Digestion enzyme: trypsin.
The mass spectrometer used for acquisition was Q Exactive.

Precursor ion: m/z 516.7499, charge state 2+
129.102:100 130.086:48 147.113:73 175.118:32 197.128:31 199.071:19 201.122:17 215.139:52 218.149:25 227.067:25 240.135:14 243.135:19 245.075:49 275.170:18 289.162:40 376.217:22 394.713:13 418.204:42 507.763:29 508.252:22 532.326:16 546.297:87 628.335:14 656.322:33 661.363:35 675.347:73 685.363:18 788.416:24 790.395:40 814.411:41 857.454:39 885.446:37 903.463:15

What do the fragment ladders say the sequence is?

Precursor at m/z 516.7499 and 2+, hence neutral mass 1031.485 Da.

From a start of water plus a proton (19.018), the y ions read from the C-terminal end:
y1 175.118: +156.100 = R
y2 289.162: +114.044 = N
y3 418.204: +129.042 = E
y4 546.297: +128.093 = K
y5 675.347: +129.050 = E
y6 788.416: +113.069 = L/I
y7 903.463: +115.047 = D
Final y -> MH+: 129.03 = E

Match = EDIEKENR, mass (calc.) = 1031.488 Da. The mass differences alone cannot distinguish L from I.

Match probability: 0.99
Marked peaks: 175.12 -> y1, 227.07 -> b2-H2O, 245.08 -> b2, 289.16 -> y2, 394.71 -> y6^2+, 418.20 -> y3, 546.30 -> y4, 675.35 -> y5, 788.42 -> y6, 885.45 -> y7-H2O, 903.46 -> y7